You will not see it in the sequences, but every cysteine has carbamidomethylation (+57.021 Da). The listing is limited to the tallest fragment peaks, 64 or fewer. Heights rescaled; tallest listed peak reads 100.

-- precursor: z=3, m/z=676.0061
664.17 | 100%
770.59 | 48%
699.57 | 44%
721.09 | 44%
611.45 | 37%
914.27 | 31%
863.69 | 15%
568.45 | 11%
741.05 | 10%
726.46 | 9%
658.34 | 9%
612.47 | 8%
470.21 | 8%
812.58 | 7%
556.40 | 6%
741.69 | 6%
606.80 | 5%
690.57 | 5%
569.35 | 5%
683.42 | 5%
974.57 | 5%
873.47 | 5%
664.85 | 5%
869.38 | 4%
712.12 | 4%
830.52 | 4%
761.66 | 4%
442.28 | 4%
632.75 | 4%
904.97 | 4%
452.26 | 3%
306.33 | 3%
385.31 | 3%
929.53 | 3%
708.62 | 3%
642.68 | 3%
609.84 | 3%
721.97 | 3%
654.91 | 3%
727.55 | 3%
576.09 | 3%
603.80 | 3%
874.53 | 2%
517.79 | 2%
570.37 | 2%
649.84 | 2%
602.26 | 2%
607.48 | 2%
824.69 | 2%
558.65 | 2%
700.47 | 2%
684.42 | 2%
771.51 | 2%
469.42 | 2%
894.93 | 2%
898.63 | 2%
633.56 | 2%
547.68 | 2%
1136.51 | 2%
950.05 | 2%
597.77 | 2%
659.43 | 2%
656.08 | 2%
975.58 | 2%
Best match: QATWVDLTHTFDPEIPR
Estimated confidence: 99%
Alternatives: none
Mods: none
Chemical formula: C92H136N24O28
Theoretical neutral mass: 2024.9956 Da
Mass error: +0.4 ppm
Matched intensity: 53%
Backbone bonds with an ion: 11 of 16
Protein: Uncharacterized protein (NWMN_0347, A0A0H3K6W6)
Protein's organism: Staphylococcus aureus
Residues whose order the peaks leave open: Q1-A2, D6-L7, P13-E14, I15-R17
Matched peaks:
770.59 y13++
699.57 b12-H2O++
721.09 y12++
611.45 y5
914.27 y15++
863.69 y14++
568.45 b5-H2O or b10-H2O++
726.46 y6
612.47 y5 iso1
556.40 y9++
606.80 y10++
683.42 b6-H2O
974.57 y8
873.47 y7
385.31 y3
727.55 y6 iso1
874.53 y7 iso1
975.58 y8 iso1

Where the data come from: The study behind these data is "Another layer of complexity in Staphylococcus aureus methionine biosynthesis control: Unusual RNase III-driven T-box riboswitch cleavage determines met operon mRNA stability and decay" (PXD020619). Species of origin: Staphylococcus aureus subsp. aureus str. Newman. Enzyme: trypsin. Precursor fragmentation: CID. Fragment masses are of low resolution, good to about 0.5 m/z.